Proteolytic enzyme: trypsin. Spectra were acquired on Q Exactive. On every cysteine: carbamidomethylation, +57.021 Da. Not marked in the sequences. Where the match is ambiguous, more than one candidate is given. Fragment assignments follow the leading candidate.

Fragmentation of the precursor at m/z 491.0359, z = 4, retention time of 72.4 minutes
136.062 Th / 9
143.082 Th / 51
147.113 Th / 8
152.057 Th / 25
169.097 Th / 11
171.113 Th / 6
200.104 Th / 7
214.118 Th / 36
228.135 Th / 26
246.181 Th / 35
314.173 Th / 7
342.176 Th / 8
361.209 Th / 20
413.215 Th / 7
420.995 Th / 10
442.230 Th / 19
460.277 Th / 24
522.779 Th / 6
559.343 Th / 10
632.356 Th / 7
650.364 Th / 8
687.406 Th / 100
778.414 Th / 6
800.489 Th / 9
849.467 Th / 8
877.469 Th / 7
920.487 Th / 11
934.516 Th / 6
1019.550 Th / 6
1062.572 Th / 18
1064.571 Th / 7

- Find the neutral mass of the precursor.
  First m/z − 1.00728, then × 4: 1960.114 Da.

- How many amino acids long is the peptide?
  It contains 21 residues.

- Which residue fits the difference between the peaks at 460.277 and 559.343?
  The separation is 99.066, consistent with valine (V) at residue mass 99.068.

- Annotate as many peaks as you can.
  143.08  b2
147.11  y1
171.11  internal-IG
200.10  internal-AAG
214.12  b3
228.14  internal-QV
246.18  y2
314.17  internal-VVD
342.18  b5
361.21  y3
413.22  b6
460.28  y4
522.78  b12-H2O²⁺
559.34  y5
687.41  y7
800.49  y8
849.47  b19-H2O²⁺
934.52  b11
1062.57  b12

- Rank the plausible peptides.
  AAAAGAIGHITQVIGAVVDVK
Confidence: 99%

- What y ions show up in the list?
  y1, y2, y3, y4, y5, y7 and y8.

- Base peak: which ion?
  Ion: y7. m/z: 687.406. Corresponds to the last 7 residues (GAVVDVK), charge 1+.

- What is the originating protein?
  ATP synthase subunit beta (atpD, Q57B88), residues 46 to 66.

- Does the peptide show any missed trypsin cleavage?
  No site was missed.